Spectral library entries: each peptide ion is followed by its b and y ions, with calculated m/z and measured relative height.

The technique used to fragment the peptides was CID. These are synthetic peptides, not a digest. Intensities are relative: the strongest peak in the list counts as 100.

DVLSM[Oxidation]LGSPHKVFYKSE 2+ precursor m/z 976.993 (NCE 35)
328.187 5 b3
363.187 15 y3
415.219 4 b4
519.274 1 y8^2
526.251 22 y4
527.255 5 b10^2
562.254 5 b5
591.303 2 b11^2
611.317 7 y10^2
640.837 6 b12^2
673.319 26 y5
675.338 13 b6
696.370 9 y12^2
714.371 19 b13^2
732.360 9 b7
769.887 5 y13^2
772.388 33 y6
795.903 32 b14^2
813.403 20 y14^2
819.392 16 b8
859.950 100 b15^2
869.945 17 y15^2
900.483 30 y7
903.466 81 b16^2
916.444 17 b9
919.479 30 y16^2

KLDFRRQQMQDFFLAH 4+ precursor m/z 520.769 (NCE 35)
156.077 26 y1
170.603 1 y3^2
179.110 1 b3^2
220.799 1 b5^3
227.114 10 y2
242.186 3 b2
244.137 4 y4^2
272.833 1 b6^3
315.519 1 b7^3
317.671 3 y5^2
340.198 54 y3
357.213 66 b3
358.205 16 b8^3
375.184 1 y6^2
439.214 15 y7^2
444.572 7 b10^3
472.775 3 b7^2
474.231 3 y11^3
482.914 18 b11^3
487.266 38 y4
504.282 9 b4
526.265 7 y12^3
531.937 12 b12^3
568.763 8 y9^2
575.288 4 y13^3
580.959 15 b13^3
602.324 4 b9^2
613.630 22 y14^3
618.654 13 b14^3
634.335 24 y5
651.325 100 y15^3
660.383 8 b5
666.354 4 b10^2
723.867 15 b11^2
749.362 12 y6
788.894 34 y12^2
797.401 15 b12^2
816.484 1 b6
862.428 37 y13^2
870.936 24 b13^2
877.420 1 y7
919.941 8 y14^2
927.478 19 b14^2
944.542 1 b7
1008.461 1 y8
1072.601 1 b8
1136.519 1 y9

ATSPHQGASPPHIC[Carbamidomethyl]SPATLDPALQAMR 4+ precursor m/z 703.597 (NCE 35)
253.131 1 y4^2
260.124 1 b3
306.159 5 y2
309.673 2 y5^2
340.162 1 b7^2
345.192 1 y6^2
357.177 1 b4
377.197 9 y3
393.718 61 y7^2
419.196 1 b9^2
451.232 12 y8^2
467.723 1 b10^2
481.226 1 b14^3
505.255 20 y4
507.774 6 y9^2
510.237 1 b15^3
516.249 1 b11^2
542.588 1 b16^3
558.298 2 y10^2
566.267 1 b17^3
584.778 5 b12^2
593.816 8 y11^2
594.299 8 y16^3
599.949 8 b18^3
618.339 19 y5
622.294 3 b6
626.650 1 y17^3
637.644 5 b19^3
641.320 1 b13^2
642.342 3 y12^2
675.986 71 b20^3
679.316 2 b7
689.376 12 y6
708.337 5 b21^3
711.691 1 y20^3
721.336 1 b14^2
730.698 1 y21^3
732.016 17 b22^3
750.353 1 b8
764.852 5 b15^2
769.711 21 b23^3
773.384 1 y22^3
786.429 62 y7
812.397 6 b24^3
813.378 2 b16^2
819.070 1 y23^3
822.416 3 y15^2
836.076 21 b25^3
837.385 1 b9
848.897 30 b17^2
851.421 1 y24^3
879.756 7 b26^3
880.432 2 y25^3
899.420 40 b18^2
901.456 15 y8
914.115 1 y26^3
934.438 1 b10
939.472 2 y17^2
955.963 19 b19^2
1013.476 100 b20^2
1014.540 27 y9
1062.002 1 b21^2
1095.543 1 y21^2
1097.521 12 b22^2
1154.063 2 b23^2
1168.549 1 b12
1186.625 1 y11
1218.092 1 b24^2

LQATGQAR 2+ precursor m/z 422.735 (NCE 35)
175.119 13 y1
216.122 1 y4^2
242.150 41 b2
246.156 4 y2
266.646 3 y5^2
302.164 6 y6^2
313.187 19 b3
366.193 19 y7^2
374.215 2 y3
414.235 100 b4
431.236 13 y4
532.284 32 y5
599.315 5 b6
603.321 93 y6
670.352 5 b7
731.379 3 y7

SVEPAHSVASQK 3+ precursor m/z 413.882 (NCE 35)
138.089 1 y2^2
147.113 1 y1
181.605 1 y3^2
187.108 15 b2
217.124 1 y4^2
266.658 1 y5^2
275.171 1 y2
310.174 1 y6^2
311.153 1 b6^2
316.150 3 b3
354.669 1 b7^2
362.203 1 y3
378.704 1 y7^2
404.203 1 b8^2
414.222 1 y8^2
433.241 2 y4
439.722 1 b9^2
462.749 31 y9^2
483.238 1 b10^2
484.240 1 b5
527.270 100 y10^2
532.309 1 y5
547.267 1 b11^2
576.804 1 y11^2
619.341 1 y6
621.299 1 b6
708.331 1 b7
756.400 1 y7
807.400 1 b8
827.437 1 y8
878.437 1 b9
924.490 1 y9
965.469 1 b10